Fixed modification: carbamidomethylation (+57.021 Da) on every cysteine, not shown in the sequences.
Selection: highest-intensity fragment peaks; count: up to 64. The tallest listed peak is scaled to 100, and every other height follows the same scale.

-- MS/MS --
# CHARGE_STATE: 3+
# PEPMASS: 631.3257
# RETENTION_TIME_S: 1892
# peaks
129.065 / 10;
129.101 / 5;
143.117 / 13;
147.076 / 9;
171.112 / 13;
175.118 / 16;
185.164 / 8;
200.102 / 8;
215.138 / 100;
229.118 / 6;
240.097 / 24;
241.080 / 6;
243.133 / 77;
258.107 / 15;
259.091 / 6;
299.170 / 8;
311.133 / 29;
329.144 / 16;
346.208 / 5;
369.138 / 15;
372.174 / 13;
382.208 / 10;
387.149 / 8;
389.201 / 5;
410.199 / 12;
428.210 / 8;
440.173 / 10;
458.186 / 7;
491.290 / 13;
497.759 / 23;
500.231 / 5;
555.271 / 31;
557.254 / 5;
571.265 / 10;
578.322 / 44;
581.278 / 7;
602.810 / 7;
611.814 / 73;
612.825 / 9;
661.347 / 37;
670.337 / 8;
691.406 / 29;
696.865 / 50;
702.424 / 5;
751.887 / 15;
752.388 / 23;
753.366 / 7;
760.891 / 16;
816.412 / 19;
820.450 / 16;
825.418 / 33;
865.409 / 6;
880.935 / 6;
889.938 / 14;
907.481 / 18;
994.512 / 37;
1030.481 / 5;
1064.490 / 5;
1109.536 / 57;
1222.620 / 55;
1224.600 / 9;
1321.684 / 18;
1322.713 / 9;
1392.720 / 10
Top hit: LEEQAVLDSSELSSTKR - 0.99
Share of listed intensity explained: 89% | Bond coverage: 14 of 16 | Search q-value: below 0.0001 | Order not fixed by the main ion series: S14-K16
Fragment assignments: {"143.117": "int(AV-CO)", "171.112": "int(AV)", "175.118": "y1", "200.102": "int(QA)", "215.138": "a2", "229.118": "int(LD)", "240.097": "int(EQ-H2O)", "241.080": "int(EE-H2O)", "243.133": "b2", "258.107": "int(EQ)", "259.091": "int(EE)", "299.170": "int(QAV)", "311.133": "int(EQA-H2O)", "329.144": "int(EQA)", "346.208": "y6^2", "369.138": "int(EEQ-H2O)", "372.174": "b3", "387.149": "int(EEQ)", "389.201": "int(LSST)", "428.210": "int(EQAV)", "458.186": "int(EEQA)", "491.290": "y4", "497.759": "y9^2", "500.231": "b4", "555.271": "y10^2", "571.265": "b5", "578.322": "y5", "602.810": "y11-H2O^2", "611.814": "y11^2", "661.347": "y12^2", "670.337": "b6", "691.406": "y6", "696.865": "y13^2", "751.887": "y14-H2O^2", "752.388": "y14-NH3^2", "760.891": "y14^2", "816.412": "y15-H2O^2", "820.450": "y7", "825.418": "y15^2", "880.935": "y16-H2O^2", "889.938": "y16^2", "907.481": "y8", "994.512": "y9", "1109.536": "y10", "1222.620": "y11", "1321.684": "y12", "1392.720": "y13"}

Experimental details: Biological source: Caenorhabditis elegans. Sample conditions: material: embryos; treatment: heat stress (26 °C); extract: GFP-Trap immunoprecipitation. Enzymatic digestion was performed using trypsin. How were the spectra acquired? On Orbitrap Exploris 480, using HCD.